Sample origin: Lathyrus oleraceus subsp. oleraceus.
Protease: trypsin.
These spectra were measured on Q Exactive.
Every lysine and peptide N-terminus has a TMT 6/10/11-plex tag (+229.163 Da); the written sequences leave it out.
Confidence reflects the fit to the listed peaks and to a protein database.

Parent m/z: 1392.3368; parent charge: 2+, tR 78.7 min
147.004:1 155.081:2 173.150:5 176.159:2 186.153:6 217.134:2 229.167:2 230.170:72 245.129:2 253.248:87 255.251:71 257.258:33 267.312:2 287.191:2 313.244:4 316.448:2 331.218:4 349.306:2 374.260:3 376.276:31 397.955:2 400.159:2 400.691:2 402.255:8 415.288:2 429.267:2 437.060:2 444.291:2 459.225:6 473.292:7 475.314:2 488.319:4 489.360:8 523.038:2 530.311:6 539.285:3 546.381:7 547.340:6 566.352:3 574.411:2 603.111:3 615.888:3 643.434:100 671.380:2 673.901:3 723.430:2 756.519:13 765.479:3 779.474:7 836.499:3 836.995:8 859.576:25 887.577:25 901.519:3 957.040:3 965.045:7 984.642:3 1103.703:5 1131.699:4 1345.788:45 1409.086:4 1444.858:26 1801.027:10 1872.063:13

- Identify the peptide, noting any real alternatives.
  {"TAAGKPFVDVLNEAGVLPGIK": "very high"}

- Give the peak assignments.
  y1 = 376.28, y2 = 489.36, y3 = 546.38, y4 = 643.43, y5 = 756.52, b1 = 331.22, b2 = 402.26, b3 = 473.29, b4 = 530.31, b5 = 887.58, b7 = 1131.70, b9 = 1345.79, b10 = 1444.86, b11^2 = 779.47, b12^2 = 836.50, b13 = 1801.03, b14 = 1872.06, b15^2 = 965.05, a2 = 374.26, a5 = 859.58, a7 = 1103.70, int. PG = 155.08, int. PF-28 = 217.13, int. PF = 245.13, int. GK = 415.29, int. PFVD = 459.23, int. PFVDVL = 671.38, cleaved tag = 230.17

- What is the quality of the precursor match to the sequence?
  The calculated m/z is 1392.3355, so the error is +0.9 ppm.

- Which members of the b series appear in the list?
  b1, b2, b3, b4, b5, b7, b9, b10, b11, b12, b13, b14 and b15.

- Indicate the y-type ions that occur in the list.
  y1, y2, y3, y4 and y5.

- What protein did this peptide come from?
  Fructose-bisphosphate aldolase, cytoplasmic isozyme 2 (P46257, Pisum sativum), residues 84 to 104 (not unique: other genes encoding it, 1).